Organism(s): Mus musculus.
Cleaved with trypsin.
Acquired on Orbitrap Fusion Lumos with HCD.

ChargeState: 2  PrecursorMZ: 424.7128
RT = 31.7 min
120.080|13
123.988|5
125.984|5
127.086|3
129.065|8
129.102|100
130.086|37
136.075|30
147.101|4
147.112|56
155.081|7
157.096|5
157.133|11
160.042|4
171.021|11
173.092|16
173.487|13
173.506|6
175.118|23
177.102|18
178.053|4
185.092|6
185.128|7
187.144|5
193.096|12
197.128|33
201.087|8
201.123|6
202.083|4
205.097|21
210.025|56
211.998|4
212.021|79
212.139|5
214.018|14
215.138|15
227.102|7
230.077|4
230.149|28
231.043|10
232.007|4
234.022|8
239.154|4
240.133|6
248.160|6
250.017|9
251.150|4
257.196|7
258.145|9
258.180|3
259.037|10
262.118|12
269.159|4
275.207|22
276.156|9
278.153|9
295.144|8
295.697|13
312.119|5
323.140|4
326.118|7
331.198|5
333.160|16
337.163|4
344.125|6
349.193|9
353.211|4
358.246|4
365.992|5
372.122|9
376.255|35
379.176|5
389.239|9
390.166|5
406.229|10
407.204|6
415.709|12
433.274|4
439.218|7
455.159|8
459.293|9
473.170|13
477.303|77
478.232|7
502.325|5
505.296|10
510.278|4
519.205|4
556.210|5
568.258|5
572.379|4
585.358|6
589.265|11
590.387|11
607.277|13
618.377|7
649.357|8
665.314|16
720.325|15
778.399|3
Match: KSPEEMK (0.50)
Assigned peaks: [(129.102, "y1-H2O"), (130.086, "y1-NH3"), (147.112, "y1"), (278.153, "y2"), (390.166, "y3-NH3"), (415.709, "precursor-H2O^2"), (519.205, "y4-NH3"), (720.325, "y6")]